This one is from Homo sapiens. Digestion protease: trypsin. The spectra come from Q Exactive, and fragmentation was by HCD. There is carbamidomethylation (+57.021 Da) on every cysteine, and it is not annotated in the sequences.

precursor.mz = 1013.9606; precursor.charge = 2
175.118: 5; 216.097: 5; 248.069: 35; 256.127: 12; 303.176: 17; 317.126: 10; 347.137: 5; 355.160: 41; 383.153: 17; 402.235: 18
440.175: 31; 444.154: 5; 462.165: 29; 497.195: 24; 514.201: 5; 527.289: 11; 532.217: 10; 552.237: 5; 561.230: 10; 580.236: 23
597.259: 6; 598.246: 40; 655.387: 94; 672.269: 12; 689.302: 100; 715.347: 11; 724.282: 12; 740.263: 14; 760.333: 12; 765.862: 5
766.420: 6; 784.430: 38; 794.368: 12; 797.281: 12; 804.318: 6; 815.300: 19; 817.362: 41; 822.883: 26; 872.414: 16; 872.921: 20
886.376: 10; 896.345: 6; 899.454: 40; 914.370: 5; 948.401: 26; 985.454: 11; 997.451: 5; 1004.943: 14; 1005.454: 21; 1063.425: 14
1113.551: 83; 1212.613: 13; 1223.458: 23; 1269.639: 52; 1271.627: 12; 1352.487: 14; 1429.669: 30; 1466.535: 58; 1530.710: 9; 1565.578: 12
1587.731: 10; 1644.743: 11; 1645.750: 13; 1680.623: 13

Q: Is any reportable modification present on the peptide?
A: Yes. Reportable: cyclisation to pyroglutamate on the N-terminus.

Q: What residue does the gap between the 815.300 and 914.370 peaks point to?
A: Spacing 99.070 -> valine (V), residue mass 99.068.

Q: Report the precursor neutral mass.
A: With 1.00728 as the proton mass, (m/z − 1.00728) × 2 = 2025.907 Da.

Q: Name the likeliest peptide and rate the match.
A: {"(-17.03)-QGDVGGTCGVVDDEPRPTGK": "firm, 99%"}

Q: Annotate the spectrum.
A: 402.235 y4; 655.387 y6 +PR; 784.430 y7 +E; 899.454 y8 +D; 1113.551 y10 +VD; 1212.613 y11 +V; 1269.639 y12 +G; 1429.669 y13 +C; 715.347 y13²⁺; 1530.710 y14 +T; 765.862 y14²⁺; 1587.731 y15 +G; 794.368 y15²⁺; 1644.743 y16 +G; 822.883 y16²⁺; 872.414 y17²⁺ +V; 383.153 b4; 440.175 b5 +G; 497.195 b6 +G; 598.246 b7 +T; 815.300 b9 +CG; 914.370 b10 +V; 766.420 y7-H2O; 997.451 y9-NH3; 580.236 b7-H2O; 740.263 b8-H2O; 797.281 b9-H2O; 896.345 b10-H2O; 355.160 a4; 1004.943 p-H2O²⁺; 1005.454 p-NH3²⁺; 216.097 internal GGT; 256.127 internal PTG; 317.126 internal CGV; 872.921 y17²⁺ 13C; 1645.750 y16 13C
Looks chimeric with: SCVDVNECDMGAPCEQR (2+), giving 175.118 y1; 248.069 b2; 303.176 y2; 347.137 b3; 462.165 b4; 561.230 b5; 689.302 y5; 760.333 y6; 804.318 b7; 817.362 y7; 948.401 y8; 1063.425 y9; 1223.458 y10; 1466.535 y12